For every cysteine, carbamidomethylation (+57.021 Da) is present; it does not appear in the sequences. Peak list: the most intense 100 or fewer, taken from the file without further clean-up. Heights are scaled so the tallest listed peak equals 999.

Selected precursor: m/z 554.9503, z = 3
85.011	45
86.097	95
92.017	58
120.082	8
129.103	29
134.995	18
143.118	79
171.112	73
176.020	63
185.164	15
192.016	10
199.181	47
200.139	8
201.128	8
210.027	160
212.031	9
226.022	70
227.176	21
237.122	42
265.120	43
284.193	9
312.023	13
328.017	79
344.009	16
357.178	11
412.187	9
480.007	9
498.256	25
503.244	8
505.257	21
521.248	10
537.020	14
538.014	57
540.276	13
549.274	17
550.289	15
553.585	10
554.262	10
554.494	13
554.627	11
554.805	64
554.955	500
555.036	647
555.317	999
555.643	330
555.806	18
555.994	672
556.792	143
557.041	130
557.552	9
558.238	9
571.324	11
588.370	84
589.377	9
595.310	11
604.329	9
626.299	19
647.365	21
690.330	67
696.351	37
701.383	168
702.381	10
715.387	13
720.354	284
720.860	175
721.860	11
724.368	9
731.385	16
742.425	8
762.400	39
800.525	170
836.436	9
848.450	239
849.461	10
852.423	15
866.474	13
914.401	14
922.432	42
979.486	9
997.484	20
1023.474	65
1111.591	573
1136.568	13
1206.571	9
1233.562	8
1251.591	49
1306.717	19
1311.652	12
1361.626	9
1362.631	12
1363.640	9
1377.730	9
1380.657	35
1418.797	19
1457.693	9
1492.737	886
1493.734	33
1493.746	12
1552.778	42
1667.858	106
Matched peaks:
y6	647.37
y7 +D	762.40
y8 +C	922.43
y9 +T	1023.47
y10 +L	1136.57
y11 +D	1251.59
y11++	626.30
y12++ +Q	690.33
y13 +L	1492.74
b2 +AV	171.11
b3 +L	284.19
y1-H2O	129.10
y9-H2O++	503.24
y11-H2O	1233.56
y12-H2O	1361.63
y12-NH3	1362.63
a2	143.12
prec-NH3+++	549.27
prec+++	554.96
int LQD	357.18
imm L/I	86.10
y12-NH3 13C	1363.64
y13 13C	1493.73
y13 13C	1493.75
Candidates:
#1 AVLQDLTCDSDGKIK	near certain
Modifications: only the fixed ones
Elemental formula: C69H119N19O26S
Theoretical neutral mass: 1661.8294 Da
Error: -0.2 ppm
Intensity explained: 25%
Cleavages seen: 8 of 14
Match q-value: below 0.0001
Protein match: Biosynthetic arginine decarboxylase (speA, A0A5E6ZDB7)
Observed mass: 1661.829 Da

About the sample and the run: Sample source (organism): Pseudomonas fluorescens. Sample conditions: material: cells; medium: BHI broth; time: 24 h growth; extract: whole-cell lysate, tryptic digest. For digestion, trypsin was used. Instrument: TripleTOF 6600.